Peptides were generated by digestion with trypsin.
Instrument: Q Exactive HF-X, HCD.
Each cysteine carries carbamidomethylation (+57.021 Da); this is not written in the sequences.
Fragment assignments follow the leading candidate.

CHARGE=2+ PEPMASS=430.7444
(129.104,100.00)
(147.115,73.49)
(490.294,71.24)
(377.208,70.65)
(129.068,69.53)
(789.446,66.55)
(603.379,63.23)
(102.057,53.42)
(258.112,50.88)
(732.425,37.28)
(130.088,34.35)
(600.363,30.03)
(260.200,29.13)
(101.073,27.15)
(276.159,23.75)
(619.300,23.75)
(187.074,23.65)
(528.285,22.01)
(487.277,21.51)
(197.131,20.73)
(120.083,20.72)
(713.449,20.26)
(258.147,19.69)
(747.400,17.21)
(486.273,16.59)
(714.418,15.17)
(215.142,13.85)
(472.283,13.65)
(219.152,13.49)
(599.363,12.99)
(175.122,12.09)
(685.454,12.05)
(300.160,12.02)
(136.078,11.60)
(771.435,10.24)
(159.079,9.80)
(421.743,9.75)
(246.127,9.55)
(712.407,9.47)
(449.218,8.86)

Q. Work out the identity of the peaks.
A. a2 101.073, imm(E) 102.057, b2 129.068, y1-H2O 129.104, y1-NH3 130.088, y1 147.115, internal GE-CO 159.079, internal GE 187.074, internal LT-H2O 197.131, internal LT 215.142, b3 258.112, y2-H2O 258.147, y2 276.159, internal GEI 300.160, y3 377.208, parent-H2O(2+) 421.743, y4-H2O 472.283, y4 490.294, y5 603.379, y6-H2O 714.418, y6 732.425, y7-H2O 771.435, y7 789.446

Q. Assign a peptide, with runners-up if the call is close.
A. {"AGEILTEK": "99%"}

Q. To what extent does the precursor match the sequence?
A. We calculate m/z 430.7398, so the error is +10.6 ppm.